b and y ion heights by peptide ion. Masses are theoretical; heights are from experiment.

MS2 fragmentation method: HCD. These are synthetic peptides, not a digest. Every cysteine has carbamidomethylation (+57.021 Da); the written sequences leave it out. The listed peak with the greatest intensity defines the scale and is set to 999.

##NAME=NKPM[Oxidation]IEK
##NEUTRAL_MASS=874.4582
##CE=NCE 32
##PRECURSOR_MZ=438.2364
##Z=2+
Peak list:
mz: 147.11, int: 150 <y_1>
mz: 243.15, int: 70 <b_2>
mz: 244.12, int: 10 <b_4²⁺>
mz: 276.16, int: 70 <y_2>
mz: 317.17, int: 40 <y_5²⁺>
mz: 381.21, int: 70 <y_6²⁺>
mz: 389.24, int: 120 <y_3>
mz: 487.23, int: 160 <b_4>
mz: 536.27, int: 40 <y_4>
mz: 600.32, int: 30 <b_5>
mz: 633.33, int: 999 <y_5>
mz: 729.36, int: 20 <b_6>
mz: 761.42, int: 30 <y_6>

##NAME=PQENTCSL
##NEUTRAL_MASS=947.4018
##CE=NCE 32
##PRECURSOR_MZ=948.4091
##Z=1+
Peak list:
mz: 219.13, int: 30 <y_2>
mz: 226.12, int: 999 <b_2>
mz: 355.16, int: 909 <b_3>
mz: 379.16, int: 200 <y_3>
mz: 469.20, int: 490 <b_4>
mz: 480.21, int: 70 <y_4>
mz: 570.25, int: 200 <b_5>
mz: 594.26, int: 60 <y_5>
mz: 723.30, int: 40 <y_6>
mz: 730.28, int: 120 <b_6>
mz: 817.31, int: 70 <b_7>
mz: 851.36, int: 40 <y_7>

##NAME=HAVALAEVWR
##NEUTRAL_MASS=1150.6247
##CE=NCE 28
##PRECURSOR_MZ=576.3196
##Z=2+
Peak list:
mz: 175.12, int: 50 <y_1>
mz: 209.10, int: 999 <b_2>
mz: 308.17, int: 280 <b_3>
mz: 361.20, int: 30 <y_2>
mz: 379.21, int: 130 <b_4>
mz: 460.27, int: 60 <y_3>
mz: 492.29, int: 90 <b_5>
mz: 563.33, int: 30 <b_6>
mz: 589.31, int: 40 <y_4>
mz: 660.35, int: 200 <y_5>
mz: 692.37, int: 40 <b_7>
mz: 773.43, int: 170 <y_6>
mz: 791.44, int: 40 <b_8>
mz: 844.47, int: 509 <y_7>
mz: 943.54, int: 879 <y_8>
mz: 1014.57, int: 390 <y_9>

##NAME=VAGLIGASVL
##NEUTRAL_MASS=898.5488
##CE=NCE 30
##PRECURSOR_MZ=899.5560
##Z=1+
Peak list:
mz: 132.10, int: 40 <y_1>
mz: 171.11, int: 150 <b_2>
mz: 228.13, int: 529 <b_3>
mz: 231.17, int: 40 <y_2>
mz: 341.22, int: 999 <b_4>
mz: 446.26, int: 40 <y_5>
mz: 454.30, int: 330 <b_5>
mz: 511.32, int: 140 <b_6>
mz: 559.34, int: 120 <y_6>
mz: 582.36, int: 190 <b_7>
mz: 669.39, int: 110 <b_8>
mz: 768.46, int: 50 <b_9>

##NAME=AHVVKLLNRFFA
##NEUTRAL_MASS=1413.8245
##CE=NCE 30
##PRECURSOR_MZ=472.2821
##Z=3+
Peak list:
mz: 209.10, int: 999 <b_2>
mz: 268.17, int: 10 <b_5²⁺>
mz: 308.17, int: 370 <b_3>
mz: 324.71, int: 150 <b_6²⁺>
mz: 381.26, int: 30 <b_7²⁺>
mz: 407.24, int: 160 <b_4>
mz: 504.80, int: 270 <y_8²⁺>
mz: 516.33, int: 50 <b_9²⁺>
mz: 535.34, int: 40 <b_5>
mz: 540.29, int: 60 <y_4>
mz: 554.34, int: 200 <y_9²⁺>
mz: 589.86, int: 40 <b_10²⁺>
mz: 603.87, int: 420 <y_10²⁺>
mz: 648.42, int: 50 <b_6>
mz: 654.34, int: 519 <y_5>
mz: 663.40, int: 20 <b_11²⁺>
mz: 672.40, int: 80 <y_11²⁺>
mz: 767.42, int: 539 <y_6>
mz: 880.50, int: 300 <y_7>
mz: 1008.60, int: 110 <y_8>
mz: 1107.67, int: 20 <y_9>

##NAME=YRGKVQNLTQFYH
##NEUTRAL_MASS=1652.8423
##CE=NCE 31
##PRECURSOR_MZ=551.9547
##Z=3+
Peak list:
mz: 156.08, int: 999 <y_1>
mz: 302.68, int: 27 <b_5²⁺>
mz: 319.14, int: 243 <y_2>
mz: 320.17, int: 27 <b_2>
mz: 366.71, int: 81 <b_6²⁺>
mz: 377.19, int: 81 <b_3>
mz: 423.73, int: 81 <b_7²⁺>
mz: 466.21, int: 162 <y_3>
mz: 480.27, int: 135 <b_8²⁺>
mz: 505.29, int: 81 <b_4>
mz: 530.80, int: 108 <b_9²⁺>
mz: 594.27, int: 81 <y_4>
mz: 594.83, int: 162 <b_10²⁺>
mz: 604.36, int: 81 <b_5>
mz: 667.85, int: 27 <y_11²⁺>
mz: 668.36, int: 216 <b_11²⁺>
mz: 695.31, int: 378 <y_5>
mz: 732.42, int: 108 <b_6>
mz: 749.89, int: 108 <b_12²⁺>
mz: 808.40, int: 81 <y_6>
mz: 846.46, int: 54 <b_7>
mz: 922.44, int: 81 <y_7>

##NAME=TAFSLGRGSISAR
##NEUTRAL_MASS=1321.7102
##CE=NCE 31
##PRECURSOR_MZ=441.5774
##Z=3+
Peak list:
mz: 173.09, int: 130 <b_2>
mz: 175.12, int: 50 <y_1>
mz: 333.19, int: 10 <y_3>
mz: 402.23, int: 50 <y_8²⁺>
mz: 458.77, int: 100 <y_9²⁺>
mz: 502.29, int: 420 <y_10²⁺>
mz: 575.82, int: 999 <y_11²⁺>
mz: 590.33, int: 40 <y_6>
mz: 611.34, int: 200 <y_12²⁺>

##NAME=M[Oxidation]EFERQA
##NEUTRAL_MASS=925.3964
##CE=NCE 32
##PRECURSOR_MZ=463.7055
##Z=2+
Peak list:
mz: 218.11, int: 30 <y_2>
mz: 277.09, int: 110 <b_2>
mz: 325.67, int: 30 <y_5²⁺>
mz: 374.21, int: 230 <y_3>
mz: 424.15, int: 50 <b_3>
mz: 503.26, int: 480 <y_4>
mz: 650.33, int: 999 <y_5>
mz: 779.37, int: 320 <y_6>